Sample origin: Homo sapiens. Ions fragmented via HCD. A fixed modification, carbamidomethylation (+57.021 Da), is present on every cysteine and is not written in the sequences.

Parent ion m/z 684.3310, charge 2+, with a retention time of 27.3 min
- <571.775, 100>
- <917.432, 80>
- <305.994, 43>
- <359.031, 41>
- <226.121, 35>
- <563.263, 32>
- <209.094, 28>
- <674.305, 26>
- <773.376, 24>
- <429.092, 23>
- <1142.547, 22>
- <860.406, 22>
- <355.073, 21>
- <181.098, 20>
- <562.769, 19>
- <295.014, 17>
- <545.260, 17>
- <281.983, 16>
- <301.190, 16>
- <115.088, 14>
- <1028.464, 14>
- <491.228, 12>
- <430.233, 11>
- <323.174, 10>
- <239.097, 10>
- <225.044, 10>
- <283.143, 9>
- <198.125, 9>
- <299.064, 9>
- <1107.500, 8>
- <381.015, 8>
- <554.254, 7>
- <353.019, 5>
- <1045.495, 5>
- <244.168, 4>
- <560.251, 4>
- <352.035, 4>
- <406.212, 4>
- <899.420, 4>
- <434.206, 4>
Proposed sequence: QPPQGSVEDEGPK
Confidence in the match: 99%
Calculated monoisotopic mass: 1366.6365 Da; Error: +8.0 ppm; Share of listed intensity explained: 65%; Bond coverage: 10 of 12; Organism: Homo sapiens
Marked peaks: 198.125 [a2], 209.094 [b2-NH3], 226.121 [b2], 244.168 [y2], 283.143 [internal PQG], 301.190 [y3], 323.174 [b3], 430.233 [y4], 434.206 [b4-NH3], 491.228 [b5-NH3], 545.260 [y5], 562.769 [y11-H2O^2], 563.263 [y11-NH3^2], 571.775 [y11^2], 674.305 [y6], 773.376 [y7], 860.406 [y8], 899.420 [y9-H2O], 917.432 [y9], 1028.464 [y10-NH3], 1045.495 [y10], 1142.547 [y11]